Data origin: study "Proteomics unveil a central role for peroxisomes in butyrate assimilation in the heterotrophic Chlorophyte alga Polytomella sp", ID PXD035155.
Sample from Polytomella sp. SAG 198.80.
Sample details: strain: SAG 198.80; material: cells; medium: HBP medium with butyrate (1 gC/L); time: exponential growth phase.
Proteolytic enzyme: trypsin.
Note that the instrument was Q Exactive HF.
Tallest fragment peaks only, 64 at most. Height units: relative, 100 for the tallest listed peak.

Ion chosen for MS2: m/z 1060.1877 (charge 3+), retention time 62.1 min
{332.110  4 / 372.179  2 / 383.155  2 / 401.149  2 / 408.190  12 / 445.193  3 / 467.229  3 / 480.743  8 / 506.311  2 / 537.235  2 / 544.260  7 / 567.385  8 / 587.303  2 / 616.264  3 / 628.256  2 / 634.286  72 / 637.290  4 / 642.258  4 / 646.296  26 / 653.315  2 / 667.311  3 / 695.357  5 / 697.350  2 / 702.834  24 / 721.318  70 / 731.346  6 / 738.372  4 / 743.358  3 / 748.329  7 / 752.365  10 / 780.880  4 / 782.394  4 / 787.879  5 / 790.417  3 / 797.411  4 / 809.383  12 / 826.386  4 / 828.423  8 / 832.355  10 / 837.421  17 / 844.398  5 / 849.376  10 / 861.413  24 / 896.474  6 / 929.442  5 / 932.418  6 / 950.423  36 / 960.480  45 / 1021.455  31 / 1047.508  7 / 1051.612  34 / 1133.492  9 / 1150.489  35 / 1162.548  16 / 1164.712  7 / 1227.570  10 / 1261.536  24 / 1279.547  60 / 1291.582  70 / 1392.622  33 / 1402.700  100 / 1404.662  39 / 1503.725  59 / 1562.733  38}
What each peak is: y3 +C[Propionamide]SK at 408.190, y4 +E at 537.235, y5 +P at 634.286, y6 +S at 721.318, y7 +Q at 849.376, y8 +T at 950.423, y9 +A at 1021.455, y10 +E at 1150.489, y11 +E at 1279.547, y12 +I at 1392.622, y14 +GL at 1562.733, b7 at 748.329, b8 +L at 861.413, b9 +V at 960.480, b9++ at 480.743, b10 +S at 1047.508, b11 +D at 1162.548, b12 +E at 1291.582, b12++ at 646.296, b13 +I at 1404.662, b13++ at 702.834, b14 +V at 1503.725, b14++ at 752.365, b16++ +IG at 837.421, y7-NH3 at 832.355, y8-H2O at 932.418, y11-H2O at 1261.536, b8-CH4SO at 797.411, b12-H2O++ at 637.290, b14-H2O++ at 743.358, b16-H2O++ at 828.423, int(SDE) at 332.110, int(IEE) at 372.179, int(PEC[Propionamide]) at 401.149, int(SDEI) at 445.193
Sequence: KAM[Oxidation]ESGQLVSDEIVIGLIEEATQSPEC[Propionamide]SK (prob. 75%)